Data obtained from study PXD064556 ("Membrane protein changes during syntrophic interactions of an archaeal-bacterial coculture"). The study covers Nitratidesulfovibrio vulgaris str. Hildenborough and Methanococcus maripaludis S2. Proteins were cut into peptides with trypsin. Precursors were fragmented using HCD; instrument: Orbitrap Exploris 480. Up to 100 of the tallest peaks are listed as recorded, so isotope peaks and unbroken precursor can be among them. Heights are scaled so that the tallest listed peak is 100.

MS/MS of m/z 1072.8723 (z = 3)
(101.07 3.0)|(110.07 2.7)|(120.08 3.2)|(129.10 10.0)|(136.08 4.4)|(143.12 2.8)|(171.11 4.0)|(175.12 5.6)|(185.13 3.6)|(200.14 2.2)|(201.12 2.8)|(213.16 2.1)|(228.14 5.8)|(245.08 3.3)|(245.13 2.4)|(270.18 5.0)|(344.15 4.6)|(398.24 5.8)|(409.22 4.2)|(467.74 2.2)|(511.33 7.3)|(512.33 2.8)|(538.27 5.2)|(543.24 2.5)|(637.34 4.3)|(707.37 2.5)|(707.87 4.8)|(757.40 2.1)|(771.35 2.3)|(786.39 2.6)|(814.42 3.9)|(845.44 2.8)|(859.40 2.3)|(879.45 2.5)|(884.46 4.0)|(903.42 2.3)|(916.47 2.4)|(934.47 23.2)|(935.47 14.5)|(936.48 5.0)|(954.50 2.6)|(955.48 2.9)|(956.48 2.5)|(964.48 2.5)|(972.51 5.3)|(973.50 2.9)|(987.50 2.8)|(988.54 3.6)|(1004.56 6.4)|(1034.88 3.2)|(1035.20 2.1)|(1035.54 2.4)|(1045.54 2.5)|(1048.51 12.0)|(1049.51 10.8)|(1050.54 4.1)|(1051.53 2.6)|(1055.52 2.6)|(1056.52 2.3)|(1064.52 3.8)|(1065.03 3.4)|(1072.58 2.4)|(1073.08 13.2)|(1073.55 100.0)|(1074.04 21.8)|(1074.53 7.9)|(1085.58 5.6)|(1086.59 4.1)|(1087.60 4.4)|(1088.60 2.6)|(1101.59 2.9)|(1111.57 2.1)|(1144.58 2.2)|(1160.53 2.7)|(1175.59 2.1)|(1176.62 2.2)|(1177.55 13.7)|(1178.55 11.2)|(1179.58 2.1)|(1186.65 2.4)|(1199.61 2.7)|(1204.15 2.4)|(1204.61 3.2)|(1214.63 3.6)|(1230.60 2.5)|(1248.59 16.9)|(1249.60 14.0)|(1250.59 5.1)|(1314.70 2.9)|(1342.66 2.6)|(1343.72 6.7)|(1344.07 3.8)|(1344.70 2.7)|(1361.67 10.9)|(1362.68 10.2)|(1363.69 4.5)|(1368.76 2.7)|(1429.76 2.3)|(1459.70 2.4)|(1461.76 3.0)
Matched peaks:
* 101.07 = Q immonium
* 136.08 = Y immonium
* 143.12 = a2
* 171.11 = b2
* 175.12 = y1
* 185.13 = int(AI)
* 200.14 = int(VQ-CO)
* 201.12 = int(IS)
* 213.16 = int(LV)
* 228.14 = int(VQ)
* 245.08 = int(DE)
* 270.18 = b3
* 344.15 = int(VDE)
* 398.24 = b4
* 409.22 = y3
* 467.74 = y8++
* 511.33 = b5
* 512.33 = b5 isotope
* 538.27 = y4
* 637.34 = y5
* 786.39 = y14-H2O++
* 814.42 = b8
* 916.47 = y8-H2O
* 934.47 = y8
* 935.47 = y8 isotope
* 936.48 = y8 2nd isotope
* 954.50 = b10-H2O
* 955.48 = b10-NH3
* 956.48 = b10-NH3 isotope
* 972.51 = b10
* 1048.51 = y9
* 1049.51 = y9 isotope
* 1085.58 = b11
* 1086.59 = b11 isotope
* 1160.53 = y10-NH3
* 1177.55 = y10
* 1178.55 = y10 isotope
* 1214.63 = b12
* 1230.60 = y11-H2O
* 1248.59 = y11
* 1249.60 = y11 isotope
* 1250.59 = y11 2nd isotope
* 1361.67 = y12
* 1362.68 = y12 isotope
* 1363.69 = y12 2nd isotope
Best candidate: GLVQISDTSAIEQAVDEVIAENPAEVEAYR
Chance of being right: 99%
Modified residues: none
Calculated mass: 3215.5834 Da
Share of listed intensity explained: 48%
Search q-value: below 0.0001
Source protein: Aspartyl/glutamyl-tRNA(Asn/Gln) amidotransferase subunit B (gatB, Q72AV5)
Location: 411-440
Measured neutral mass: 3215.595 Da
Order not fixed by the main ion series: G1-L2, S6-T8, S9-A10, Q13-V18, P23-E25, A28-Y29